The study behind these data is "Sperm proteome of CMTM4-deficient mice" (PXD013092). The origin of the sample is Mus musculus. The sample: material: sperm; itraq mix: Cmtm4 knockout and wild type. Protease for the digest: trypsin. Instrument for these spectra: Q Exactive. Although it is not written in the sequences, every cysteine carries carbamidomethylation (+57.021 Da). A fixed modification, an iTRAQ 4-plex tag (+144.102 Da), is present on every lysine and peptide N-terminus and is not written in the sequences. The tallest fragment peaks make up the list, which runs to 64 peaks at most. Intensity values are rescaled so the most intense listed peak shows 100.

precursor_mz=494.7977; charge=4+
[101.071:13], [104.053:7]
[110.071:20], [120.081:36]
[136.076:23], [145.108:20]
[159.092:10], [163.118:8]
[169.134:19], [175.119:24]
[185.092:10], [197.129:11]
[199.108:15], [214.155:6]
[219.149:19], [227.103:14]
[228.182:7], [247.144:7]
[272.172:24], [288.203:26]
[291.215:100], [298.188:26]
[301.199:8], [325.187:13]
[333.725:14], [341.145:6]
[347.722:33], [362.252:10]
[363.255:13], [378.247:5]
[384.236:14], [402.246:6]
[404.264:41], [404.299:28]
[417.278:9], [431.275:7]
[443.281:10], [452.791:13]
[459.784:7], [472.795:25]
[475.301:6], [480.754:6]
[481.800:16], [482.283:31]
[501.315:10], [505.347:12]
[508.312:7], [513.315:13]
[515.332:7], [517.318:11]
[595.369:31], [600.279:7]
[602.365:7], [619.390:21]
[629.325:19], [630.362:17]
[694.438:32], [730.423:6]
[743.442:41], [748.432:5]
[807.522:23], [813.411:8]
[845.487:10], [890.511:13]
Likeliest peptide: ISHLVLPVQPENTLK [99%]
Molecular formula: C85[13C]6H154N22[15N]2O24 | Matched intensity: 52% | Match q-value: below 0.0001 | From protein: Torsin-1A-interacting protein 1 (Tor1aip1, Q921T2) | Position in protein: 576-590 | Species: Mus musculus | Measured neutral mass: 1975.162 Da | Stretches of unproven order: I1-H3, V8-Q9
Matched peaks: 291.215 = y1, 404.264 = b6^2, 347.722 = b5^2, 694.438 = b5, 595.369 = b4, 482.283 = b3, 404.299 = y2, 298.188 = b4^2, 807.522 = b6, 619.390 = y4, 145.108 = cleaved tag, 110.071 = imm(H), 169.134 = internal-PV-28, 199.108 = internal-PE-28, 227.103 = internal-PE, 452.791 = b7^2, 101.071 = imm(Q), 325.187 = internal-PVQ, 505.347 = y3, 197.129 = internal-PV, 845.487 = y6, 602.365 = y4-17, 730.423 = y5-18, 341.145 = internal-PEN, 748.432 = y5